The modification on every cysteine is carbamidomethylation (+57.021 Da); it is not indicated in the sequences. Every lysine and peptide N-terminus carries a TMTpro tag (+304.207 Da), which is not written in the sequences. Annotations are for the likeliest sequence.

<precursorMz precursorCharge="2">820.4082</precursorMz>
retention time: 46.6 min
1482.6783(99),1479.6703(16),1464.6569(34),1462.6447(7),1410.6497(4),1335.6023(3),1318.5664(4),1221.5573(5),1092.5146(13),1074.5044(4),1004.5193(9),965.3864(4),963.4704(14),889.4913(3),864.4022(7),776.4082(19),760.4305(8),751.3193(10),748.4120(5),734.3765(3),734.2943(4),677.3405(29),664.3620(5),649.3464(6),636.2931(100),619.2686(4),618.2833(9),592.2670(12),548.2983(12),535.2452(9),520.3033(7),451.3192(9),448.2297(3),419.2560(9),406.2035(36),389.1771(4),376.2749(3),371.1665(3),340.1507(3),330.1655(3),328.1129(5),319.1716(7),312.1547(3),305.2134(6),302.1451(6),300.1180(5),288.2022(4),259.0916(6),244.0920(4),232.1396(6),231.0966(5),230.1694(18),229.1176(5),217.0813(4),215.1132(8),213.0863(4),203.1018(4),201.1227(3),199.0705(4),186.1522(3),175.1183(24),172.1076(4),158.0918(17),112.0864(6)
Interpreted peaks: 175.1183: y1 +R | 232.1396: y2 +G | 319.1716: y3 +S | 406.2035: y4 +S | 535.2452: y5 +E | 636.2931: y6 +T | 751.3193: y7 +D | 864.4022: y8 +L | 963.4704: y9 +V | 1092.5146: y10 +E | 1221.5573: y11 +E | 419.2560: b1 +N | 548.2983: b2 +E | 677.3405: b3 +E | 776.4082: b4 +V | 889.4913: b5 +L | 1004.5193: b6 +D | 158.0918: y1-17 | 215.1132: y2-17 | 302.1451: y3-17 | 389.1771: y4-17 | 618.2833: y6-18 | 619.2686: y6-17 | 734.2943: y7-17 | 1074.5044: y10-18 | 520.3033: a2 | 649.3464: a3 | 748.4120: a4 | 199.0705: int DT-18 | 201.1227: int EV-28 | 203.1018: int TE-28 | 213.0863: int TE-18 | 217.0813: int DT | 229.1176: int EV | 231.0966: int TE | 259.0916: int EE | 312.1547: int LDT-18 | 330.1655: int LDT | 112.0864: imm R-17 | 305.2134: intact tag
Ranked matches:
1. NEEVLDTESSGR (very high, 99%)
PTMs: only the fixed ones
Elemental formula: C60[13C]7H111N17[15N]2O28
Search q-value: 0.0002
Source protein: Neogenin (Neo1, P97798)
Taxon: Mus musculus
Order not shown by the fragments: none

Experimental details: Sample source (organism): Mus musculus. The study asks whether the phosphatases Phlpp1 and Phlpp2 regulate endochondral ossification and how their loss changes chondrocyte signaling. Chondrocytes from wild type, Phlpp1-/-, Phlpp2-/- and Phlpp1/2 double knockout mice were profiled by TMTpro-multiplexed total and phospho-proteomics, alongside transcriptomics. Conditions of this sample: material: chondrocytes; extract: total protein (unenriched); fraction: 03. The peptides result from digestion with trypsin. Tandem mass spectra were obtained on Orbitrap Fusion Lumos.